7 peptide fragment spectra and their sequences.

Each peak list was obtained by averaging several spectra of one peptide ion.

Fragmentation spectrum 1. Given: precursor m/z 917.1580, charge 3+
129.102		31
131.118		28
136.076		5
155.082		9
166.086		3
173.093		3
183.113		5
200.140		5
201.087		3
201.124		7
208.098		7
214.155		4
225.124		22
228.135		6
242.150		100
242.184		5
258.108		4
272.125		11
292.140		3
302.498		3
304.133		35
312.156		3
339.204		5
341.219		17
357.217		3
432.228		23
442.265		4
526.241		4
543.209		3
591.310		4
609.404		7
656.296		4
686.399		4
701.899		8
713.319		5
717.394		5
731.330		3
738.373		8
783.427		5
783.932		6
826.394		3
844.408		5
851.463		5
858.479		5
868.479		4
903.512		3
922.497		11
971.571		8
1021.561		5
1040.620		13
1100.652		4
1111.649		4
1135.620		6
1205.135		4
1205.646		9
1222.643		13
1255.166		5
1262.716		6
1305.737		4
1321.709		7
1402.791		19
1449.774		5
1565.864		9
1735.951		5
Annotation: Imm-Y (136.076); PG internal (155.082); TA internal (173.093); VT-18 internal (183.113); QV-28 internal (200.140); VT internal (201.124); a2 (214.155); b2-17 (225.124); QV internal (228.135); b2 (242.150); IK internal (242.184); PGH internal (292.140); y3 (304.133); b3 (341.219); y4 (432.228); b4 (442.265); PLLTAI internal (609.404); y14^2 (701.899); y7 (717.394); y15^2 (783.427); y15^2 isotope (783.932); y17^2 (868.479); y10 (1040.620); y11 (1111.649); y24^2 (1205.135); y24^2 isotope (1205.646); y13 (1305.737); y14 (1402.791); y15 (1565.864); y17 (1735.951)
Sequences that fit:
#1 IQVTGSEGELGIYPGHAPLLTAIKPGM [90%]
Mods: none | Matched intensity: 61% | Bonds covered: 12 of 26 | From protein: ATP synthase epsilon chain (atpC, P0A6E6)

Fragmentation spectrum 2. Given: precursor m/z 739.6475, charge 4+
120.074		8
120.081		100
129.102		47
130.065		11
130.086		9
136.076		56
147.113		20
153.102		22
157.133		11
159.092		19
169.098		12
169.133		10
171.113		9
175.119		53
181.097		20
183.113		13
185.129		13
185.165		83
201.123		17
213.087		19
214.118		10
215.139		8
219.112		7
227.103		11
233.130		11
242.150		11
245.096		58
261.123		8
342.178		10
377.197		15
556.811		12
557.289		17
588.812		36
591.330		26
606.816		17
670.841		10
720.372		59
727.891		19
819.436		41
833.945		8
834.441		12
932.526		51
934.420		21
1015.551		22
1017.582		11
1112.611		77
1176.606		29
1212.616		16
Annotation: Imm-Y (136.076); IA-28 internal (157.133); y1 (175.119); IA internal (185.129); a2 (185.165); VN internal (214.118); TL internal (215.139); M[Oxidation]L-28 internal (233.130); IAG internal (242.150); PM[Oxidation] internal (245.096); M[Oxidation]L internal (261.123); AGVN internal (342.178); y3 (377.197); y10-64^2 (556.811); b9^2 (557.289); y10^2 (588.812); y5 (591.330); b10^2 (606.816); y6 (720.372); y7 (819.436); b15^2 (833.945); b15^2 isotope (834.441); y8 (932.526); y9-64 (1015.551); y10-64 (1112.611); y10 (1176.606); b10 (1212.616)
Sequences that fit:
#1 IVVDKEHYEVIAGVNIPM[Oxidation]LVETLMAR [90%]
Mods: oxidation on M18 | Matched intensity: 65% | Bonds covered: 10 of 25 | From protein: PTS system mannose-specific EIIAB component (manX, P69797)

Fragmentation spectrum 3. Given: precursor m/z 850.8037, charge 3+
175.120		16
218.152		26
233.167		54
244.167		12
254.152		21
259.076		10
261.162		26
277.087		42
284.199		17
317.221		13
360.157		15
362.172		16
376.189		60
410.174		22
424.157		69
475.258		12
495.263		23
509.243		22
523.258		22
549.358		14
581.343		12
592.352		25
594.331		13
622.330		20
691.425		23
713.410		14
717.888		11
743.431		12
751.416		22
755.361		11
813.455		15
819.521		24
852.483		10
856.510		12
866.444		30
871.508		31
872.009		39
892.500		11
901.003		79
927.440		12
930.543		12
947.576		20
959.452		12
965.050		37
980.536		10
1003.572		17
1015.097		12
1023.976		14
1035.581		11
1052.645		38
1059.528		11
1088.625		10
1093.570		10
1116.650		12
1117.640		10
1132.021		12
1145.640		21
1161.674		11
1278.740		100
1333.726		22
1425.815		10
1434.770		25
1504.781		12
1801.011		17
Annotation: y2 (218.152); a2 (233.167); PGV internal (254.152); b2 (261.162); y3 (317.221); DFV internal (362.172); b3 (376.189); FDF internal (410.174); a4 (495.263); FDFV internal (509.243); b4 (523.258); y10^2 (581.343); y5 (592.352); a5 (594.331); b5 (622.330); y6 (691.425); y13^2 (717.888); y7 (819.521); y16^2 (852.483); y17-17^2 (892.500); y17^2 (901.003); y8-17 (930.543); y8 (947.576); y18^2 (965.050); b9 (1003.572); b10 (1116.650); b10 isotope (1117.640); y21^2 (1145.640); y10 (1161.674); y12 (1333.726); y13 (1434.770); b14 (1504.781); y17 (1801.011)
Sequences that fit:
#1 IFDFVKPGVITGDDVQKVFQVAK [99%]
Mods: none | Matched intensity: 54% | Bonds covered: 17 of 22 | From protein: Fructose-bisphosphate aldolase class 2 (fbaA, P0AB71)

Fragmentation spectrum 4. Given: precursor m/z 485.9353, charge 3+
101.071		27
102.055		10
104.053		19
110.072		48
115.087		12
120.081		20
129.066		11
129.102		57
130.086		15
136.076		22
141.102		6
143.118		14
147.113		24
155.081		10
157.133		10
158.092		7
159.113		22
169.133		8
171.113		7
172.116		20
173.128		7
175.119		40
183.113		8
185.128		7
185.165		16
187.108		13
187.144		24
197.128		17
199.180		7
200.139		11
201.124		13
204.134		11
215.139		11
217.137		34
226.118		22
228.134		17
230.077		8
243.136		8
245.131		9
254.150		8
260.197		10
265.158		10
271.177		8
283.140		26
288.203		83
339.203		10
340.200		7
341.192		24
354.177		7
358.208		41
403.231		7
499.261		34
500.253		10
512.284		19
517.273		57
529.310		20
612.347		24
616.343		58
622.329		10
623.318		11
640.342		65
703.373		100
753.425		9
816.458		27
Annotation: Imm-Q (101.071); PG internal (155.081); y1-17 (158.092); SV-28 internal (159.113); IS-28 internal (173.128); y1 (175.119); b2-17 (183.113); SV internal (187.108); b2 (200.139); IS internal (201.124); APG internal (226.118); b5^2 (228.134); ND internal (230.077); y2-17 (271.177); PGQ internal (283.140); y2 (288.203); b4-18 (340.200); APGQ internal (354.177); b4 (358.208); y3 (403.231); y4-18 (499.261); b6 (512.284); y4 (517.273); a7 (612.347); y5 (616.343); b7-18 (622.329); b7-17 (623.318); b7 (640.342); y6 (703.373); b8 (753.425); y7 (816.458)
Sequences that fit:
#1 KASAPGQISVNDLR [99%]
Mods: none | Matched intensity: 60% | Bonds covered: 11 of 13 | From protein: 3-dehydroquinate dehydratase (aroD, P05194)

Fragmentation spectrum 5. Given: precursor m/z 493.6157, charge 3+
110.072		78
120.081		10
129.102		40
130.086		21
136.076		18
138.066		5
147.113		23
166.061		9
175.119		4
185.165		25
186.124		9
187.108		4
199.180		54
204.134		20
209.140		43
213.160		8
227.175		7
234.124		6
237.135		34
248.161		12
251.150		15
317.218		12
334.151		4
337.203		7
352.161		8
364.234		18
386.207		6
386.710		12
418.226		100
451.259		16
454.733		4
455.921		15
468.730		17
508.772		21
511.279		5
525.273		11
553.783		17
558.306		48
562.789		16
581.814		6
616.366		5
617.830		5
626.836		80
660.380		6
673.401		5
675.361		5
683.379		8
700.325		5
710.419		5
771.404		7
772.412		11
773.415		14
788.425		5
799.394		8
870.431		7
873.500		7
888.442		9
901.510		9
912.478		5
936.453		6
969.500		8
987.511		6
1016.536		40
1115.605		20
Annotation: Imm-H (110.072); y1-18 (129.102); y1-17 (130.086); y1 (147.113); y2-18 (186.124); y2-17 (187.108); a2 (199.180); y2 (204.134); HV-28 internal (209.140); b2 (227.175); HV internal (237.135); IH internal (251.150); y3 (317.218); y6^2 (337.203); HVD internal (352.161); b3 (364.234); y7-17^2 (386.207); y11^3 (418.226); y8^2 (451.259); y12^3 (455.921); y9^2 (508.772); y10^2 (558.306); b10^2 (581.814); y11-18^2 (617.830); y11^2 (626.836); y6 (673.401); y12^2 (683.379); y7-17 (771.404); y7 (788.425); y8 (901.510); y9 (1016.536); y10 (1115.605)
Sequences that fit:
#1 IIHVDIDRAELGK [99%]
Mods: none | Matched intensity: 73% | Bonds covered: 10 of 12 | From protein: Acetolactate synthase isozyme 1 large subunit (ilvB, P08142)

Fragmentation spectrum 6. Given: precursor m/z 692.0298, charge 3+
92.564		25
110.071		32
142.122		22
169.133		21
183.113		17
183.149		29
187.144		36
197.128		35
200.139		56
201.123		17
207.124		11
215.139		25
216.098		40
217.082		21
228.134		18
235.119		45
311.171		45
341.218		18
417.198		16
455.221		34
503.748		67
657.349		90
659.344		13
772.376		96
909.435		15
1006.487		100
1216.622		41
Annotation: Imm-H (110.071); VT-18 internal (183.113); a2 (187.144); b2-18 (197.128); NI-28 internal (200.139); VT internal (201.123); PH-28 internal (207.124); b2 (215.139); TN internal (216.098); TD internal (217.082); NI internal (228.134); PH internal (235.119); b3-18 (311.171); y3 (341.218); TDVT internal (417.198); y8^2 (455.221); y9^2 (503.748); y6 (657.349); y12^2 (659.344); y7 (772.376); y8 (909.435); y9 (1006.487); y11 (1216.622)
Sequences that fit:
#1 ITNITDVTPIPHN[Deamidated]GCRPPK [90%]
Mods: deamidation on N13 | Matched intensity: 90% | Bonds covered: 8 of 18 | From protein: Small ribosomal subunit protein uS11 (rpsK, P0A7R9)

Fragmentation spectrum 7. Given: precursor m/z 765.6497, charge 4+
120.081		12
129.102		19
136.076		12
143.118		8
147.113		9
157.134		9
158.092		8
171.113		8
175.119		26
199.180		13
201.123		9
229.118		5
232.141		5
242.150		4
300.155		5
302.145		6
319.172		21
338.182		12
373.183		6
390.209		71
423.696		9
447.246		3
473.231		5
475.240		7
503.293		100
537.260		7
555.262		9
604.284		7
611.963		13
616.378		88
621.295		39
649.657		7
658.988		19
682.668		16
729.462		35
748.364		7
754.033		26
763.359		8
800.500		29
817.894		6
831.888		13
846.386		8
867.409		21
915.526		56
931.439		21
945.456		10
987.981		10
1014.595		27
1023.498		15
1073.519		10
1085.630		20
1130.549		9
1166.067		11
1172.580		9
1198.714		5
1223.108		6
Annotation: AV-28 internal (143.118); y1-17 (158.092); AV internal (171.113); y1 (175.119); b2 (201.123); b4-18^2 (229.118); y2 (232.141); QL internal (242.150); DAL internal (300.155); y3-17 (302.145); y3 (319.172); b3 (338.182); y4-17 (373.183); y4 (390.209); b7^2 (423.696); a4 (447.246); b8^2 (473.231); b4 (475.240); y5 (503.293); b9^2 (537.260); b5 (604.284); y6 (616.378); b16^3 (621.295); b17^3 (658.988); b18^3 (682.668); y7 (729.462); b20^3 (754.033); b13^2 (763.359); y8 (800.500); b14^2 (831.888); b7 (846.386); b15^2 (867.409); y9 (915.526); b16^2 (931.439); b8 (945.456); b17^2 (987.981); y10 (1014.595); b18^2 (1023.498); b9 (1073.519); y11 (1085.630); b20^2 (1130.549); b21^2 (1166.067); b10 (1172.580); y12 (1198.714)
Sequences that fit:
#1 ISHHENQVQVHSEHAQLAVDALLIASGR [99%]
Mods: none | Matched intensity: 87% | Bonds covered: 23 of 27 | From protein: Probable pyridine nucleotide-disulfide oxidoreductase RclA (rclA, P77212)

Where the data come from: Taxon: Escherichia coli. Ion dissociation was performed by HCD.